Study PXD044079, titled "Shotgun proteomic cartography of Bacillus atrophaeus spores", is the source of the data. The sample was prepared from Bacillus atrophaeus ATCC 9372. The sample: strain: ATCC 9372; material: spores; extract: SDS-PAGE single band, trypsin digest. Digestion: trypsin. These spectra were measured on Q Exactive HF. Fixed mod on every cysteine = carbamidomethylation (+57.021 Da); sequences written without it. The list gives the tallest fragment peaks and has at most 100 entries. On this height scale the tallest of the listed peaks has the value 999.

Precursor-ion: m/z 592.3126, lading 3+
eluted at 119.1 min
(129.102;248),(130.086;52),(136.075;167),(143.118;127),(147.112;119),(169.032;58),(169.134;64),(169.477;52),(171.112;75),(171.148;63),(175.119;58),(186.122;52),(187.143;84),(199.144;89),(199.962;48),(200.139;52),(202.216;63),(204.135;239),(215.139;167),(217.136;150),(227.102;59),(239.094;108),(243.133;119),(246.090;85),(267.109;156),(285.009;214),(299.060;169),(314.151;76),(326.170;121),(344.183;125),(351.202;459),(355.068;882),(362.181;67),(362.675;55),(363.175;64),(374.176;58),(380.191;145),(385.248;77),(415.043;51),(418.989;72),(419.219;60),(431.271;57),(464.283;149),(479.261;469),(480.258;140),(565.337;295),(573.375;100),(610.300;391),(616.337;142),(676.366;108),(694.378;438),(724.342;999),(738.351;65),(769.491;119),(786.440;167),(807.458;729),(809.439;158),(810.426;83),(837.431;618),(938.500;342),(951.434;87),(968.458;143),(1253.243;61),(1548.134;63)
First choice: HELVMNLMLETLFGK (prob. 0.99)
Modified residues: none | Formula: C80H131N19O22S2 | Error: +0.1 ppm | Explained intensity: 65% | Bond coverage: 13 of 14 | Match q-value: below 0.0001 | Protein match: Processing protease (BATR1942_06235, A0ABM5LWW2) | Neutral mass: 1773.916 Da | Order not shown by the fragments: H1-E2
Labelled peaks: 147.112 -> y1+, 204.135 -> y2+, 351.202 -> y3+, 464.283 -> y4+, 565.337 -> y5+, 694.378 -> y6+, 807.458 -> y7+, 938.500 -> y8+, 267.109 -> b2+, 380.191 -> b3+, 479.261 -> b4+, 610.300 -> b5+, 724.342 -> b6+, 362.675 -> b6++, 837.431 -> b7+, 419.219 -> b7++, 968.458 -> b8+, 129.102 -> y1-H2O+, 130.086 -> y1-NH3+, 186.122 -> y2-H2O+, 676.366 -> y6-H2O+, 810.426 -> y14-H2O++, 362.181 -> b3-H2O+, 951.434 -> b8-NH3+, 187.143 -> internal TL-CO, 215.139 -> internal TL, 243.133 -> internal EL, 246.090 -> internal MN, 326.170 -> internal LET-H2O, 344.183 -> internal LET, 374.176 -> internal MLE